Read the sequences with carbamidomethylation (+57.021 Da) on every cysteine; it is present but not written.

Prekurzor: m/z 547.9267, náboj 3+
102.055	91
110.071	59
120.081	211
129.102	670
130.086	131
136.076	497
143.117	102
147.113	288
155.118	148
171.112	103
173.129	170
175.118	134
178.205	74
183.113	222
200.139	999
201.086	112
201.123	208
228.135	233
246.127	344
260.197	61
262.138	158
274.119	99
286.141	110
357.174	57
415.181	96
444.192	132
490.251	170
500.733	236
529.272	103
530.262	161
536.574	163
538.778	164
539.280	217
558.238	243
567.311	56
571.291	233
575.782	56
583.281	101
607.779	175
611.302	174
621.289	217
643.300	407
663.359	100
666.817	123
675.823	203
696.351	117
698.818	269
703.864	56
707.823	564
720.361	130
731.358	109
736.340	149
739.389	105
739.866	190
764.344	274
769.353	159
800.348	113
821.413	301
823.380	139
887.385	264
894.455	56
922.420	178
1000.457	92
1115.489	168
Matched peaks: 200.14 -> a2; 129.10 -> y1-H2O; 707.82 -> y12²⁺; 643.30 -> y11²⁺; 147.11 -> y1; 698.82 -> y12-H2O²⁺; 887.39 -> y7; 558.24 -> y9²⁺; 500.73 -> y8²⁺; 228.14 -> b2; 675.82 -> y12-CH4SO²⁺; 607.78 -> y10²⁺; 611.30 -> y11-CH4SO²⁺; 1115.49 -> y9; 736.34 -> y6-CH4SO; 823.38 -> y7-CH4SO; 444.19 -> y7²⁺; 130.09 -> y1-NH3; 800.35 -> y6; 286.14 -> int(AVD); 529.27 -> b10²⁺; 415.18 -> int(EAVD); 1000.46 -> y8; 102.06 -> immonium E; 357.17 -> b3; 575.78 -> y10-CH4SO²⁺
Proposed sequence: NLEAVDISSKCM[+15.9949]MK, probability 55% / NLEAVDISSKCMM[+15.9949]K, probability 45%
The doubt is over which residue is modified.

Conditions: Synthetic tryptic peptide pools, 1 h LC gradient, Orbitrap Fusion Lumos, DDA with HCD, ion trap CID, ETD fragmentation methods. Sample conditions: run type: standard; material: synthetic tryptic peptide pool. Fragmentation | HCD. The peptides are synthetic standards.